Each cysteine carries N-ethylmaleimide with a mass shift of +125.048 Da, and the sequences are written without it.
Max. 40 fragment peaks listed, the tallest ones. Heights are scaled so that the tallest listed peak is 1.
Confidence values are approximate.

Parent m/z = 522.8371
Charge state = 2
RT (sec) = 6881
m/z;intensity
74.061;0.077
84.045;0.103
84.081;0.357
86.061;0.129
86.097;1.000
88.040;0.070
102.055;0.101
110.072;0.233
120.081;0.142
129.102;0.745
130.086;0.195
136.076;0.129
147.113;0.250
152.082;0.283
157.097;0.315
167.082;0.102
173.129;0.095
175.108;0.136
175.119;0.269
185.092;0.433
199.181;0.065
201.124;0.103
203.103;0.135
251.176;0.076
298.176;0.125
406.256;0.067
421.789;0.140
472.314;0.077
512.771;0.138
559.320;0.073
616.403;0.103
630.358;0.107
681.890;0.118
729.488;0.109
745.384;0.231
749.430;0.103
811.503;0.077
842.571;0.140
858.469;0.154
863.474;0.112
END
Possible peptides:
1) TTLIKDLIK (very strong, 99%)
Mods: none
Formula: C48H89N11O14
Mass error: +0.6 ppm
Intensity explained: 55%
Bond coverage: 5 of 8
From protein: LD38375p (Dmel\CG7728, Q9VVC9)
Protein positions: 101-109
Precursor neutral mass: 1043.660 Da
Stretches of unproven order: K5-I8
Assignments:
86.097 → imm. L/I
129.102 → y1-H2O
185.092 → b2-H2O
84.081 → imm. K-NH3
147.113 → y1
130.086 → y1-NH3
842.571 → y7
421.789 → y7²⁺
175.108 → a2
203.103 → b2
298.176 → b3-H2O
729.488 → y6
616.403 → y5
472.314 → y8²⁺
74.061 → a1
88.040 → imm. D

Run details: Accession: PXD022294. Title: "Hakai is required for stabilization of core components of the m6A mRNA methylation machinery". Organism of origin: Drosophila melanogaster. The proteins were cleaved with trypsin. Acquisition: HCD on Q Exactive Plus.